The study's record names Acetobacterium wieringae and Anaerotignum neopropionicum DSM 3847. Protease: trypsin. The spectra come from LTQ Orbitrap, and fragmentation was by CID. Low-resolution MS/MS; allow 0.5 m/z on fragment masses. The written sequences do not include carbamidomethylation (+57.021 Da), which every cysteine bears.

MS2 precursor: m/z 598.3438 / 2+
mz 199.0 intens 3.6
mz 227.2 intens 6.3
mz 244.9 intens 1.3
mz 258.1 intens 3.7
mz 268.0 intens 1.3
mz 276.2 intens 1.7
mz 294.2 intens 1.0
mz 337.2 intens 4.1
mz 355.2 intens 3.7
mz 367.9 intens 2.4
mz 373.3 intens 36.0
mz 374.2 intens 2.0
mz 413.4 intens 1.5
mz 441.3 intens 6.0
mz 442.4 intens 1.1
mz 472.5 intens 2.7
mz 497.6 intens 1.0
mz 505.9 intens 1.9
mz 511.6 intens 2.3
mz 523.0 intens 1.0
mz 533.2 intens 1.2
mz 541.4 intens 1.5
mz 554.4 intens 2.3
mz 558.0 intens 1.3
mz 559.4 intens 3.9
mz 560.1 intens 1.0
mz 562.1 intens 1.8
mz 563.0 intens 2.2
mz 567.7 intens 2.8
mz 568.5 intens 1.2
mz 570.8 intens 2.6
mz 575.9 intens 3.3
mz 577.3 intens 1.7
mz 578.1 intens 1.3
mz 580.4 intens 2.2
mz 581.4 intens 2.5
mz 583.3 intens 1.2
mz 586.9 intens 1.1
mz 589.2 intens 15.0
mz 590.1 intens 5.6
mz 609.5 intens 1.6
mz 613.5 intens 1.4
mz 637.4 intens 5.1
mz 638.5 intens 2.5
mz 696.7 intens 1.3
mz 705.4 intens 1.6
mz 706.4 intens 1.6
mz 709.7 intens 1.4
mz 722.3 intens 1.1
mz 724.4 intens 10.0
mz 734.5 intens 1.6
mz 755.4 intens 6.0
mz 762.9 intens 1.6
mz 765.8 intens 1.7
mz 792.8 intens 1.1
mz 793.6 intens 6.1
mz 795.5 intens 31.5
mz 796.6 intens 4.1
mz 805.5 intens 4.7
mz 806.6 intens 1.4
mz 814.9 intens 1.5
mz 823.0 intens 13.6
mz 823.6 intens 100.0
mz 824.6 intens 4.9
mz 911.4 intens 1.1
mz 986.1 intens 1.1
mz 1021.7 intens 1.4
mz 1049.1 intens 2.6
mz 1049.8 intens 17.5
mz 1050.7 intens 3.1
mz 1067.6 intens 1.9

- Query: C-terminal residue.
  K, that is, lysine.

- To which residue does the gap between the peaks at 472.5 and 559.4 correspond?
  The gap amounts to 86.9; the matching residue is serine (S) at residue mass 87.0.

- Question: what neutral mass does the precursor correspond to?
  A neutral mass of 1194.673 Da follows from (m/z − 1.00728) × 2.

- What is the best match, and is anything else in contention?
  {"ANVRPVSVPEK": 0.99}

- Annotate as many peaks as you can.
  - 373.3: y3
- 472.5: y4
- 559.4: y5
- 755.4: y7
- 563.0: y10++
- 441.3: b4
- 637.4: b6
- 724.4: b7
- 823.6: b8
- 1049.8: b10
- 258.1: y2-H2O
- 355.2: y3-H2O
- 805.5: b8-H2O
- 795.5: a8
- 589.2: parent-H2O++
- 374.2: y3 M+1
- 442.4: b4 M+1
- 638.5: b6 M+1
- 824.6: b8 M+1
- 1050.7: b10 M+1

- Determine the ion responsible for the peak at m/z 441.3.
  m/z 441.3, ion b4, the first 4 residues (ANVR), charge 1+.

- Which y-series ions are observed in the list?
  y3, y4, y5, y7 and y10.

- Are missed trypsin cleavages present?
  None were missed.

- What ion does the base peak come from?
  Peak at m/z 823.6, assigned b8: the first 8 residues (ANVRPVSV), charge 1+.